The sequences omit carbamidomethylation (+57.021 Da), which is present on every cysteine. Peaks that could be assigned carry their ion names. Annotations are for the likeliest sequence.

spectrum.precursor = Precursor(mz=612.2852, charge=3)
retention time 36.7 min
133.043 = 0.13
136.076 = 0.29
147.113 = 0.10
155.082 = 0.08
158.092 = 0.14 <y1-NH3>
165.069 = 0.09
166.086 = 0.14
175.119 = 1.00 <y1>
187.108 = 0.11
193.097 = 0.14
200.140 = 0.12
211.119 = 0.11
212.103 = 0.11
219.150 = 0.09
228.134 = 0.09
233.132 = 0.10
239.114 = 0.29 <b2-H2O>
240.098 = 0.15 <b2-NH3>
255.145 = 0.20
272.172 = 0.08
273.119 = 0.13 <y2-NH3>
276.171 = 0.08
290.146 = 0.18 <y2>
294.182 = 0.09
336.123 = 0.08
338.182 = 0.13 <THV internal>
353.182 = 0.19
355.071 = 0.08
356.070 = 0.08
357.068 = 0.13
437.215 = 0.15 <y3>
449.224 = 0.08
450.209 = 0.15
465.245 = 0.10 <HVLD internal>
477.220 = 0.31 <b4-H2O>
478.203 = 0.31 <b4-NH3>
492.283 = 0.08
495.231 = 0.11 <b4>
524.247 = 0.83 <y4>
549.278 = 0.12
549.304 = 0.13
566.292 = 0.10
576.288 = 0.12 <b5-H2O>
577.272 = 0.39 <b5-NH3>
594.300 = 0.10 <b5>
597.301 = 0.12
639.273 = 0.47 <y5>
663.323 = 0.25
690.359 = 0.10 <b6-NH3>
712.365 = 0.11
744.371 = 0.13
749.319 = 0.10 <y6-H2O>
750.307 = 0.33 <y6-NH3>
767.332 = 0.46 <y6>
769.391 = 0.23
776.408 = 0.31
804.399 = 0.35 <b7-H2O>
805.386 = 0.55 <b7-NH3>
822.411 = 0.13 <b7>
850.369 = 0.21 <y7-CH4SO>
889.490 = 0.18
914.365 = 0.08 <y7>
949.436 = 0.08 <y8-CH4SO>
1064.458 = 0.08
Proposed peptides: {"QQTHVLDVM[Oxidation]QDSFDR": "confident, 99%"}
Modifications: oxidation on M9 | Molecular formula: C76H119N23O28S | Error: +1.2 ppm | Matched intensity: 61% | Backbone bonds with an ion: 10 of 14 | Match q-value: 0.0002 | From protein: Clusterin (CLU, Q29482) | Organism: Equus caballus

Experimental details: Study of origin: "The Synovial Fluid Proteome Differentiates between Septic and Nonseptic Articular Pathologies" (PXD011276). The biological source of the sample is Equus caballus. Conditions of this sample: material: synovial fluid; health: osteochondrosis; extract: ProteoMiner low-abundance protein enrichment, on-bead tryptic digest. Cleaved with trypsin. Instrument of acquisition: Q Exactive.